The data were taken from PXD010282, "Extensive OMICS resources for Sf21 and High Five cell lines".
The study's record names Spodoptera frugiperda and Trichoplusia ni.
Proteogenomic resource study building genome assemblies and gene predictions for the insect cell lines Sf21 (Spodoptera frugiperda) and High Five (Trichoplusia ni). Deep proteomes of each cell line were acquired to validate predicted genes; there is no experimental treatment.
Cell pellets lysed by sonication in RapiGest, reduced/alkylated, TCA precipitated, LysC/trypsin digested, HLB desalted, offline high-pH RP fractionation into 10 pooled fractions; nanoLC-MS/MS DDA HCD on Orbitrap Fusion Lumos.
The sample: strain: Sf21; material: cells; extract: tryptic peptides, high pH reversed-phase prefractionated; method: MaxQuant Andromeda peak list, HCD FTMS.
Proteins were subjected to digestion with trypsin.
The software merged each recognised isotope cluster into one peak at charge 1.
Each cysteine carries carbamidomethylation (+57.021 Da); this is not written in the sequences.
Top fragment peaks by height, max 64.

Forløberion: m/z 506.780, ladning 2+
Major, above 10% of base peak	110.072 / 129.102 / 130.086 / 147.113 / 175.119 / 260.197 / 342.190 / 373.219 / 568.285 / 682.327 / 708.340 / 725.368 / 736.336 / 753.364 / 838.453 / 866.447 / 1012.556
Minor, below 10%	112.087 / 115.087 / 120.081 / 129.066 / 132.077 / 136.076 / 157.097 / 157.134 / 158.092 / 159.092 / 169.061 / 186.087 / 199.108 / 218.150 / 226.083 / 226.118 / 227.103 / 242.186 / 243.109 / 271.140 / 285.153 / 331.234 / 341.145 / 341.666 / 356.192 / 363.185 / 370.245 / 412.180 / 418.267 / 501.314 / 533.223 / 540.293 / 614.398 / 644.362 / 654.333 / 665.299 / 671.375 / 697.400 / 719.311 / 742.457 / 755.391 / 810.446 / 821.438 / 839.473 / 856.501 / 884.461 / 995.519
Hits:
  GQRPENALK: 99%
Theoretical neutral mass: 1011.5461 Da
Intensity explained: 72%
Stretches of unproven order: G1-Q2, P4-E5
Peak labels:
m/z 112.087: Imm-R-NH3
m/z 129.102: y1-H2O
m/z 130.086: y1-NH3
m/z 147.113: y1
m/z 158.092: a2
m/z 169.061: b2-NH3
m/z 186.087: b2
m/z 199.108: internal PE-CO
m/z 227.103: internal PE
m/z 242.186: y2-H2O
m/z 260.197: y2
m/z 331.234: y3
m/z 341.145: internal PEN
m/z 341.666: b6^2
m/z 342.190: b3
m/z 412.180: internal PENA
m/z 540.293: a5
m/z 568.285: b5
m/z 654.333: a6
m/z 665.299: b6-NH3
m/z 671.375: y6
m/z 682.327: b6
m/z 725.368: a7
m/z 736.336: b7-NH3
m/z 753.364: b7
m/z 810.446: y7-NH3
m/z 838.453: a8
m/z 866.447: b8
m/z 1012.556: p